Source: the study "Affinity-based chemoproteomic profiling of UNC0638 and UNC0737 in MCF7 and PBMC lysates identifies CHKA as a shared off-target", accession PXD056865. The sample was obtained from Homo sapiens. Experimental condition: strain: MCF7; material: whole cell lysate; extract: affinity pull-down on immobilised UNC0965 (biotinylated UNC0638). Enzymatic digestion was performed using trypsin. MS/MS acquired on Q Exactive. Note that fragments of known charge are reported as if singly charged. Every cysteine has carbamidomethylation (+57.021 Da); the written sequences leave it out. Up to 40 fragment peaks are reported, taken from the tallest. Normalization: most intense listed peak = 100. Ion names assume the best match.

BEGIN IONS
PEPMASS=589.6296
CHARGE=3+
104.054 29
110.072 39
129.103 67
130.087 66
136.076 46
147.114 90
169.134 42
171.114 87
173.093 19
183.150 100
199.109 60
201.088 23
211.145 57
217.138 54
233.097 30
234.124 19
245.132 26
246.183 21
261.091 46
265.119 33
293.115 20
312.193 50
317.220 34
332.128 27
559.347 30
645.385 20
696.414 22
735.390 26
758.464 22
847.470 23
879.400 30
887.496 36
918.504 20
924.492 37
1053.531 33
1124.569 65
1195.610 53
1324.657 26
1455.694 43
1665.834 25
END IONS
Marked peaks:
- 147.114: y1
- 246.183: y2
- 317.220: y3
- 559.347: y5
- 696.414: y6
- 924.492: y8
- 1053.531: y9
- 1124.569: y10
- 1195.610: y11
- 1324.657: y12
- 1455.694: y13
- 1665.834: y15
- 199.109: b2
- 312.193: b3
- 129.103: y1-H2O
- 130.087: y1-NH3
- 171.114: a2
- 173.093: EA-CO internal
- 183.150: PL-CO internal
- 201.088: EA internal
- 211.145: PL internal
- 217.138: LM-CO internal
- 233.097: ME-CO internal
- 245.132: LM internal
- 261.091: ME internal
- 332.128: MEA internal
- 104.054: imm(M)
- 110.072: imm(H)
Ranking: {"TPLMEAAENNHLEAVK": 0.99}
Formula: C75H123N21O26S
Theoretical neutral mass: 1765.8669 Da